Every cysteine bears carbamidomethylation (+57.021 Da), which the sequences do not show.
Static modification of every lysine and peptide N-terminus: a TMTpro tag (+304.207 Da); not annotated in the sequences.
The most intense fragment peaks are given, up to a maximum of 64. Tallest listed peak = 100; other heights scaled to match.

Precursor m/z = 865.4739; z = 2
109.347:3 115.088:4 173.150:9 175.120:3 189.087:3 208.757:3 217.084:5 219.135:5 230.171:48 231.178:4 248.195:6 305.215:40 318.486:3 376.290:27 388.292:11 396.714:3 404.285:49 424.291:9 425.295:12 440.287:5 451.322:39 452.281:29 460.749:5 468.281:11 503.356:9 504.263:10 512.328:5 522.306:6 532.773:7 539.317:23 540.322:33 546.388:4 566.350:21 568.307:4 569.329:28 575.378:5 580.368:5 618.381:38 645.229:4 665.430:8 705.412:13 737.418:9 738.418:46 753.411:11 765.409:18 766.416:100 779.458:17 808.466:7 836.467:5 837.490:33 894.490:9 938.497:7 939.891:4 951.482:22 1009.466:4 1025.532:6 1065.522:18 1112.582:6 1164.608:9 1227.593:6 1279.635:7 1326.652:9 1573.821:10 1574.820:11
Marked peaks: y1 +K (451.322); y2 +D (566.350); y4 +NV (779.458); y5 +D (894.490); y6 +M (1025.532); y8 +DS (1227.593); y9 +V (1326.652); b1 +V (404.285); b2 +V (503.356); b3 +D (618.381); b4 +S (705.412); b5 +M (836.467); b6 +D (951.482); b7 +N (1065.522); b8 +V (1164.608); b9 +D (1279.635); y6-H2O++ (504.263); a1 (376.290); whole tag (305.215)
Match: VVDSMDNVDK, probability 0.99
Mods: only the fixed ones; Chemical formula: C61[13C]14H126N14[15N]4O25S; Theoretical neutral mass: 1728.9213 Da; Error: +6.9 ppm; Taxon: Mus musculus; Neutral mass: 1728.933 Da; Order taken from the database: none

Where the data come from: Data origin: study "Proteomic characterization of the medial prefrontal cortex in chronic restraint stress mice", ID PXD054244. Sample organism: Mus musculus. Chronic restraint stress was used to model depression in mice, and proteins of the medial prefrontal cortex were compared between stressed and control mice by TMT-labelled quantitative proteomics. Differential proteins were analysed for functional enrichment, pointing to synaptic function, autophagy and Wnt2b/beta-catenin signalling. Sample details: material: medial prefrontal cortex. Peptides were generated by digestion with trypsin. MS/MS acquired on Orbitrap Fusion Lumos.